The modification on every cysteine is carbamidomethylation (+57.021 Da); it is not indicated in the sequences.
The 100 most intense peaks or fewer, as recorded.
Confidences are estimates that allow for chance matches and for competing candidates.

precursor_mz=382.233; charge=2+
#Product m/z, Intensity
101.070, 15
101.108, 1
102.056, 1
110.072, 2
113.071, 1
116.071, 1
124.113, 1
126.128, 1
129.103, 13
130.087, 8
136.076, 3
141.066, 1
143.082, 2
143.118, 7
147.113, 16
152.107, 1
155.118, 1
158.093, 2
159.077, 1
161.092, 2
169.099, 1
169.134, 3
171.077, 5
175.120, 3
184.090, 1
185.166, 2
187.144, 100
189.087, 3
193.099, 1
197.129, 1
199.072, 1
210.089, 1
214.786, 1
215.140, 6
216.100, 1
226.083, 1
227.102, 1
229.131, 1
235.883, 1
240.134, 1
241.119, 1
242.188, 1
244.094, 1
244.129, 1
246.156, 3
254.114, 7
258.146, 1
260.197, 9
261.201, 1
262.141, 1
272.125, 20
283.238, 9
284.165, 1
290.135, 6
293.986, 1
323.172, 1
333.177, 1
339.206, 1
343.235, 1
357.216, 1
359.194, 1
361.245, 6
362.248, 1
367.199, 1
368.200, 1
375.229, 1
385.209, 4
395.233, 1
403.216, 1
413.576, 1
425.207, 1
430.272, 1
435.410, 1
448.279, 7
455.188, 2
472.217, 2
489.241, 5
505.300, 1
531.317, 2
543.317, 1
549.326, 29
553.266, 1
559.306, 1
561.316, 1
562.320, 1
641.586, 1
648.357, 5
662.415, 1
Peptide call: TITSTLK
ID confidence: fairly confident
Other candidates: n/a
Share of listed intensity explained: 71%; Bond coverage: 6 of 6; Neutral mass: 762.451 Da
Peak assignments: Imm-K (101.108); y1-H2O (129.103); y1-NH3 (130.087); y1 (147.113); int(TS-CO) (161.092); int(TS-H2O) (171.077); a2 (187.144); int(TS) (189.087); b2-H2O (197.129); b2 (215.140); y2-H2O (242.188); y2 (260.197); y2 isotope (261.201); int(TST-H2O) (272.125); int(TST) (290.135); y3-H2O (343.235); y3 (361.245); y3 isotope (362.248); b4-H2O (385.209); b4 (403.216); y4-H2O (430.272); y4 (448.279); y5-H2O (531.317); y5 (549.326); y6 (662.415)

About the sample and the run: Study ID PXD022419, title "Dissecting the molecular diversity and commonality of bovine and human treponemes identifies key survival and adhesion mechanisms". Sample conditions: material: cell pellet. The sample was digested using trypsin. Acquisition instrument: Q Exactive.